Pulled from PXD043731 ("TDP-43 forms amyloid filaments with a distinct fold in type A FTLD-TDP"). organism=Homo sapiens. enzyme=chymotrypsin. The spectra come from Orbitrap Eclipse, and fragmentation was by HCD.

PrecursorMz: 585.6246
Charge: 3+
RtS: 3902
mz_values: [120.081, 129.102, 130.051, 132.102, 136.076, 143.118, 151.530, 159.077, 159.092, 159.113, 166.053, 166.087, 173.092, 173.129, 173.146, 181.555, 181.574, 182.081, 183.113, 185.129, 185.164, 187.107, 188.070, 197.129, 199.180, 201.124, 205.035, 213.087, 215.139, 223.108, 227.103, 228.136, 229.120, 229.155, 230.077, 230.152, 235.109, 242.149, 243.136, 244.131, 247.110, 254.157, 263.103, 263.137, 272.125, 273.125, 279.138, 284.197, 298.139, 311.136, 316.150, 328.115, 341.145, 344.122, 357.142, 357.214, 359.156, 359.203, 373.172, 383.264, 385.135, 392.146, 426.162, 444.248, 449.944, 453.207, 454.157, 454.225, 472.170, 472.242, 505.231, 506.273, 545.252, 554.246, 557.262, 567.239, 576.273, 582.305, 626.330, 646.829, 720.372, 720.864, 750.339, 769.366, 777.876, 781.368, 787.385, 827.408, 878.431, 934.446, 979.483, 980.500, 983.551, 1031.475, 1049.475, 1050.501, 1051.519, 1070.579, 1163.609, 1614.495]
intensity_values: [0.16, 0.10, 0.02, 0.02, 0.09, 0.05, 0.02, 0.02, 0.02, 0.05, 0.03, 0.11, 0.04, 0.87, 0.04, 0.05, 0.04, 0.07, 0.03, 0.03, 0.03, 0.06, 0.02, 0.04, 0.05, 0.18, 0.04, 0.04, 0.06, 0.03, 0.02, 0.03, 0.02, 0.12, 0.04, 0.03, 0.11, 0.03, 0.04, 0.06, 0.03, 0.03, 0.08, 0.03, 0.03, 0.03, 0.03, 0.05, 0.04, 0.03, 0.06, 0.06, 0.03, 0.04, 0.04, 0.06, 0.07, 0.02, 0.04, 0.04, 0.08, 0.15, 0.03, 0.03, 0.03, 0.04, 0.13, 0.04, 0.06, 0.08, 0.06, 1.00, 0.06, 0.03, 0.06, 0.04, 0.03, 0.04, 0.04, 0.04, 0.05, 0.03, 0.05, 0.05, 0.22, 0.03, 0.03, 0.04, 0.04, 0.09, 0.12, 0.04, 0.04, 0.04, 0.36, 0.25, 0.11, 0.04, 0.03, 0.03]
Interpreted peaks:
- 166.087: y1 +F
- 506.273: y4 +PRS
- 750.339: y6 +ED
- 878.431: y7 +K
- 979.483: y8 +T
- 1163.609: y10 +IA
- 582.305: y10^2+
- 646.829: y11^2+ +E
- 720.372: y12^2+ +F
- 777.876: y13^2+ +D
- 827.408: y14^2+ +V
- 201.124: b2 +TV
- 316.150: b3 +D
- 235.109: y2-H2O
- 769.366: y13-NH3^2+
- 183.113: b2-H2O
- 298.139: b3-H2O
- 173.129: a2
- 173.092: int(AT)
- 185.129: int(IA)
- 213.087: int(DP)
- 215.139: int(EI-CO)
- 230.152: int(TK)
- 243.136: int(EI)
- 263.103: int(DF)
- 373.172: int(KED)
- 392.146: int(DFE)
- 505.231: int(DFEI)
- 120.081: immonium F
Match: TVDFEIATKEDPRSF (firm, 99%)
Error: -0.2 ppm
Source protein: Cytoplasmic dynein 1 heavy chain 1 (DYNC1H1, Q14204)
Position in protein: 4621-4635
Species: Homo sapiens
Residues whose order the peaks leave open: I6-A7, E10-D11, P12-S14